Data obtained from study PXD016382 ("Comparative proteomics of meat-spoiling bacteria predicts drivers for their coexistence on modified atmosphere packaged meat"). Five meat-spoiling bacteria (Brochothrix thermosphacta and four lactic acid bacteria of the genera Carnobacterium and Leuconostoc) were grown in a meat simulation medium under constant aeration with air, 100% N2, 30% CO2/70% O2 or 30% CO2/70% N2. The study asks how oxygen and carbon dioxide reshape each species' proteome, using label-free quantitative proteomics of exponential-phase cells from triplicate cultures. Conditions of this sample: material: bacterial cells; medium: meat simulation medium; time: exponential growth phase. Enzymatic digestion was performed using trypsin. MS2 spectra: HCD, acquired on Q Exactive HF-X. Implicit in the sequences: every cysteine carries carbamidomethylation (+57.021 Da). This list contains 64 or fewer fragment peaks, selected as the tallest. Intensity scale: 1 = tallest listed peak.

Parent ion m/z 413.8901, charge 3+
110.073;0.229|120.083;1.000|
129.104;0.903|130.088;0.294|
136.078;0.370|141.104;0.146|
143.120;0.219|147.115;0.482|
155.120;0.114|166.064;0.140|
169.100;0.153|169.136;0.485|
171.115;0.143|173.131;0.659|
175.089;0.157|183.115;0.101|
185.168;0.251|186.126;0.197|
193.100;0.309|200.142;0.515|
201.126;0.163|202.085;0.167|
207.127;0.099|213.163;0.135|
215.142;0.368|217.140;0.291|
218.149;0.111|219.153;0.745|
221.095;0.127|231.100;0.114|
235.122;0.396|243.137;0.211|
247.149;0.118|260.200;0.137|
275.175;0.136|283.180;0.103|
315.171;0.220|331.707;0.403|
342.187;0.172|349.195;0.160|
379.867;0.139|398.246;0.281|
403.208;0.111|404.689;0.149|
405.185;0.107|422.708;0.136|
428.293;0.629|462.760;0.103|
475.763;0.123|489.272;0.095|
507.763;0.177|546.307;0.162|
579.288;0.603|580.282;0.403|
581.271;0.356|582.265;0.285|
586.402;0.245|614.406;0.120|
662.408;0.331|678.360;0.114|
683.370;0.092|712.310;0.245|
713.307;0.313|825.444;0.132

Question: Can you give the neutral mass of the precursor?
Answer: By the relation M = (m/z − 1.00728) × 3, M is 1238.648 Da.

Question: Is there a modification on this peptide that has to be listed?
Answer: No modifications to list.

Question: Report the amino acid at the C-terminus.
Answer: Lysine, written K.

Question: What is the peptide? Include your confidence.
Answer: {"IEGYDPHPAIK": "99%"}

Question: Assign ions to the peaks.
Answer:
110.073	immonium H
129.104	y1-H2O
130.088	y1-NH3
136.078	immonium Y
147.115	y1
215.142	a2
243.137	b2
260.200	y2
283.180	y5^2
331.707	y6^2
428.293	y4
662.408	y6

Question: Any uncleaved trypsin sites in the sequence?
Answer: No missed sites.

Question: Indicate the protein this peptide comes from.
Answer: Thymidylate synthase (thyA, A0AAW9JVE3, Carnobacterium maltaromaticum), residues 300 to 310.

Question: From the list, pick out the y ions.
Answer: y1, y2, y4, y5 and y6.